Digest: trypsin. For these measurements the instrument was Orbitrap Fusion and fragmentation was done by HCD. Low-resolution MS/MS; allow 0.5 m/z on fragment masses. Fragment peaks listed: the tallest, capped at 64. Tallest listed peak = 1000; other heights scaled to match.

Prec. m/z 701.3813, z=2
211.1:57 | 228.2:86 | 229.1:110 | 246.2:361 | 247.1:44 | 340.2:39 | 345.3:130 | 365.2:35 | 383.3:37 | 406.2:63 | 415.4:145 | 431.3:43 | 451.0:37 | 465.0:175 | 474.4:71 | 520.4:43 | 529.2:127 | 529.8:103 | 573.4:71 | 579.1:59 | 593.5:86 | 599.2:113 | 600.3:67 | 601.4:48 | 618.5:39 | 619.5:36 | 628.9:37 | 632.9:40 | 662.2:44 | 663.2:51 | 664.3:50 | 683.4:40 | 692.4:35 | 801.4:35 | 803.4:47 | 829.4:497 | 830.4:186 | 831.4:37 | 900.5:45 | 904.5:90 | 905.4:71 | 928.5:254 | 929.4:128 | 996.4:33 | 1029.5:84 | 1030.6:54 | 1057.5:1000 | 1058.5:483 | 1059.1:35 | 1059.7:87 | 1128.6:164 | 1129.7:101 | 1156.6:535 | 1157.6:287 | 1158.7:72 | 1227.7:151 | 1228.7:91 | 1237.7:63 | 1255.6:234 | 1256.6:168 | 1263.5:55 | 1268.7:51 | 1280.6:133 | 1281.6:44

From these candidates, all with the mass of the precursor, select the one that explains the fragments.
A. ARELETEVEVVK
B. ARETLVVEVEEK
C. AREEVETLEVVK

It's A: ARELETEVEVVK. Ion matches (b and y): 16 for A, 4 for B and 11 for C.

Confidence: confident, 99%
Fragment annotation:
mz,ion
246.2,y2
345.3,y3
474.4,y4
573.4,y5
803.4,y7
228.2,b2
599.2,b5
829.4,b7
415.4,b7 2+
928.5,b8
465.0,b8 2+
1057.5,b9
529.2,b9 2+
1156.6,b10
1255.6,b11
229.1,y2-NH3
211.1,b2-NH3
340.2,b3-NH3
683.4,b6-NH3
1237.7,b11-H2O
801.4,a7
900.5,a8
1029.5,a9
1128.6,a10
692.4,precursor-H2O 2+
830.4,b7 13C
929.4,b8 13C
1058.5,b9 13C
1256.6,b11 13C